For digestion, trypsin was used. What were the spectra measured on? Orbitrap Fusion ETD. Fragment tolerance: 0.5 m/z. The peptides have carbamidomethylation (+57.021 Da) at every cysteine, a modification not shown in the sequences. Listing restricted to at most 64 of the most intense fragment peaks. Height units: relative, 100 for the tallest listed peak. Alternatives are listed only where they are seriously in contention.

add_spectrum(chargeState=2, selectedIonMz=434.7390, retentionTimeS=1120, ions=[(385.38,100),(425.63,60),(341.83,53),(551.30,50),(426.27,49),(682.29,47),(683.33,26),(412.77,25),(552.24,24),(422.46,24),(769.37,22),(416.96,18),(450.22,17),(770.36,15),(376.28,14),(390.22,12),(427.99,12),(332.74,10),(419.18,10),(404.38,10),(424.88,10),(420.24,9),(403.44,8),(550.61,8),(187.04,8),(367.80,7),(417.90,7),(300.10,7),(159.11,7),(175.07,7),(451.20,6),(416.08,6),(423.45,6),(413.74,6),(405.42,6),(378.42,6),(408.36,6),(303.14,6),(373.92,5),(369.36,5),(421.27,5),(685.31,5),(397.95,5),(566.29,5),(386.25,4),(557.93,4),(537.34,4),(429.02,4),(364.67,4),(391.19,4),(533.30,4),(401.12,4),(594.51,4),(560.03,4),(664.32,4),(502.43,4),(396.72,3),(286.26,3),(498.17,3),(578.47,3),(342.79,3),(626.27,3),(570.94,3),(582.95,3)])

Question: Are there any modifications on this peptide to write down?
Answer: No modification to report.

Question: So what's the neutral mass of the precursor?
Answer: 867.463 Da [(m/z − 1.00728) × 2].

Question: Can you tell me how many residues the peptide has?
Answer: 7 residues in total.

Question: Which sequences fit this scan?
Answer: VSMTFKR
Estimated probability: 0.99
Also possible: none in contention

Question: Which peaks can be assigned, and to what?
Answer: y1 (175.07) | y2 (303.14) | y3 (450.22) | y4 (551.30) | y5 (682.29) | y5 2+ (341.83) | y6 (769.37) | y6 2+ (385.38) | b2 (187.04) | b4 (419.18) | b5 (566.29) | y4-H2O (533.30) | y5-H2O (664.32) | y5-H2O 2+ (332.74) | y6-H2O 2+ (376.28) | b3-H2O (300.10) | b4-H2O (401.12) | a2 (159.11) | parent-H2O 2+ (425.63) | y3 iso1 (451.20) | y4 iso1 (552.24) | y5 iso1 (683.33)

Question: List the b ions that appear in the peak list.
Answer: b2, b4 and b5.

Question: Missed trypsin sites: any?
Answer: n = 1; after K6.

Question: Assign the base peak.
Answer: The ion y6 2+ accounts for m/z 385.38: the last 6 residues (SMTFKR), charge 2+.

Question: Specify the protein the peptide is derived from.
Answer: Lysosomal-associated transmembrane protein 4A (Laptm4a, Q60961), residues 2 to 8.